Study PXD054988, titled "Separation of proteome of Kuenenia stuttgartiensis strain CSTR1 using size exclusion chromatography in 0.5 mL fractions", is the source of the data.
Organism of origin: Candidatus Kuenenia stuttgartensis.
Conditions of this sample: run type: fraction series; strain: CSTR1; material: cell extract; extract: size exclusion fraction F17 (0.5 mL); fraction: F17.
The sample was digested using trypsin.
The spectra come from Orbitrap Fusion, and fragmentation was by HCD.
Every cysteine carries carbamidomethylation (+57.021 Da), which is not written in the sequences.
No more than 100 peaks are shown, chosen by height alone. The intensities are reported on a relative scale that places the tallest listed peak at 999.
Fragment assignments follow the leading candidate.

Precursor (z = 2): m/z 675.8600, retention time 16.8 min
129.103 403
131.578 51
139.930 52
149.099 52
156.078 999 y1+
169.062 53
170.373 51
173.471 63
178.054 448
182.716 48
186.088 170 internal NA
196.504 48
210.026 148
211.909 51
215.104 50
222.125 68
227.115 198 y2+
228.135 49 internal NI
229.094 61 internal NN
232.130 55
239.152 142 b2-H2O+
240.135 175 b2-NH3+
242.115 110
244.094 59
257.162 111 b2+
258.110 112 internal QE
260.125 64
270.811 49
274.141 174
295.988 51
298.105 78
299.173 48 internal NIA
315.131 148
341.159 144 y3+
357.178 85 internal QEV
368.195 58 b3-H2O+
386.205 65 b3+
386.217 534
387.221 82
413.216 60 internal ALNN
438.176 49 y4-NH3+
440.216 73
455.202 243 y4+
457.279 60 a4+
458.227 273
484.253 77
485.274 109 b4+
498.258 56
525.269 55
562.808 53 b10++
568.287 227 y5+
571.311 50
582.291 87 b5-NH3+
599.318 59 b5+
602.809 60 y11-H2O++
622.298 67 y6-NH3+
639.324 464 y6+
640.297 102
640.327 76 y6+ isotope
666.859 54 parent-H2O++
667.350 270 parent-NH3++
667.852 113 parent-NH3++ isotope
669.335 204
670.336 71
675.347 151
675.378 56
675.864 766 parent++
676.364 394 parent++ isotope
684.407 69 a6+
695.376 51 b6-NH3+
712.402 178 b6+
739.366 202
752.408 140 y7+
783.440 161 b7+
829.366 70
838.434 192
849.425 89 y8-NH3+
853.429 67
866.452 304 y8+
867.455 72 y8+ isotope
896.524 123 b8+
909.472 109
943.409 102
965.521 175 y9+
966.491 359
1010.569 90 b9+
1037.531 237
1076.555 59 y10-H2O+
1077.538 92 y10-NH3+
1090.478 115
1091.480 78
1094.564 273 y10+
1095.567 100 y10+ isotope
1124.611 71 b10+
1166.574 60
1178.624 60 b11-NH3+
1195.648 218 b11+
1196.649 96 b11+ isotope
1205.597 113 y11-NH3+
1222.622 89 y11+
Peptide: KQEVNIALNNAH
Chance of being right: 99%
Other contenders: none in contention
Mods: none | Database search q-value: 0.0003 | Specificity: one end was not made by the enzyme | Residues the ladder does not order: none